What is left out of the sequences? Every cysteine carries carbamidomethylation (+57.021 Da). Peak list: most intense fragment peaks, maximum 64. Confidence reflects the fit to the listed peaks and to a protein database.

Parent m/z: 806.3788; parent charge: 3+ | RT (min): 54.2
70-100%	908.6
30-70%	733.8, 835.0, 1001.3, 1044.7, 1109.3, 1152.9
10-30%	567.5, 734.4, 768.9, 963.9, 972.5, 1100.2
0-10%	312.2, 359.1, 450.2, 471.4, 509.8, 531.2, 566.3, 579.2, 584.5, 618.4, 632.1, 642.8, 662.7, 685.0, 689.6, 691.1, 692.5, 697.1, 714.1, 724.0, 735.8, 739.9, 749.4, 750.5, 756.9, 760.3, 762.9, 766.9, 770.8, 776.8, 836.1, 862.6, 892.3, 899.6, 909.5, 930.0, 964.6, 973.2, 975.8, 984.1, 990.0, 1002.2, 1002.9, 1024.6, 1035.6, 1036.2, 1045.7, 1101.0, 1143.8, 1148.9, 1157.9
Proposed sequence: ISESGQFSDGFEDRGLLESSTR
Confidence: confident, 99%
Calculated monoisotopic mass: 2416.1143 Da | Precursor error: +0.1 ppm | Explained intensity: 72% | Backbone bonds with an ion: 12 of 21 | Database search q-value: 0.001 | Residues whose order the peaks leave open: S8-D9, G10-E12, D13-L16, S19-R22
Assigned peaks: 312.2 = b(3)-H2O, 450.2 = y(4), 567.5 = y(10) 2+, 579.2 = y(5), 692.5 = y(6), 733.8 = y(13) 2+, 749.4 = b(7), 768.9 = y(21) 3+, 835.0 = y(15) 2+, 908.6 = y(16) 2+, 963.9 = y(17)-NH3 2+ or y(17)-H2O 2+, 972.5 = y(17) 2+, 1001.3 = y(18) 2+, 1044.7 = y(19) 2+, 1100.2 = y(20)-H2O 2+, 1109.3 = y(20) 2+, 1143.8 = y(21)-H2O 2+ or y(21)-NH3 2+, 1152.9 = y(21) 2+

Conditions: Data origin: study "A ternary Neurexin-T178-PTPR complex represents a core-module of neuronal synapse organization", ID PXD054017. Organisms in this study: Mus musculus and Rattus norvegicus. Proteins were proteolysed with trypsin. The peptide ions were fragmented by CID. Fragment tolerance: 0.5 m/z.